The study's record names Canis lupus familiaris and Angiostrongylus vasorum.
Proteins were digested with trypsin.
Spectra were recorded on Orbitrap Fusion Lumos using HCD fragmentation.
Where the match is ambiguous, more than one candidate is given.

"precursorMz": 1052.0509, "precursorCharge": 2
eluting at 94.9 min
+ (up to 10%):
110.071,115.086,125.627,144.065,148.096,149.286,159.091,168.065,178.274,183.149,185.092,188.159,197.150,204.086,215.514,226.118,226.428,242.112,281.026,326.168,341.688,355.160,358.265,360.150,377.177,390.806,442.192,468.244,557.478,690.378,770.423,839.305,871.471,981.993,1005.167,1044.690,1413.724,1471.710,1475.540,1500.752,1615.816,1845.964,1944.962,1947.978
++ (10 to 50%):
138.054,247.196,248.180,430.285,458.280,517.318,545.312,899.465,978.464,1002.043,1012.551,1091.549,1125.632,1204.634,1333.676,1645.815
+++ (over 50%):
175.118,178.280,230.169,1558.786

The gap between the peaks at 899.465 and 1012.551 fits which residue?
Measured gap 113.086 versus residue mass 113.084: a match to leucine or isoleucine (L/I).

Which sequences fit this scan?
(tmt)-K(succ)SPQELLC(cam)GASLISDR - highly likely, 90%

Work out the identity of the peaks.
y1 175.118; y3 377.177; y6 690.378; y9 978.464; y10 1091.549; y11 1204.634; y12 1333.676; y14 1558.786; y15 1645.815; b1 458.280; b2 545.312; b4 770.423; b5 899.465; b6 1012.551; b7 1125.632; b10 1413.724; b11 1500.752; y3-NH3 360.150; a1 430.285; a2 517.318; a5 871.471; SP internal 185.092; PQ internal 226.118; PQE internal 355.160; SPQE internal 442.192; PQEL internal 468.244; whole tag 230.169

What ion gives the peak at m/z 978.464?
m/z 978.464 is y9: the last 9 residues (CGASLISDR), charge 1+.

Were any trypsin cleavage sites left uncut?
Count: 0.

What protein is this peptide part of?
Prothrombin (F2, P00735, Bos taurus), residues 387 to 402 (not unique: other genes encoding it, 1).

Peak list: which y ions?
y1, y3, y6, y9, y10, y11, y12, y14 and y15.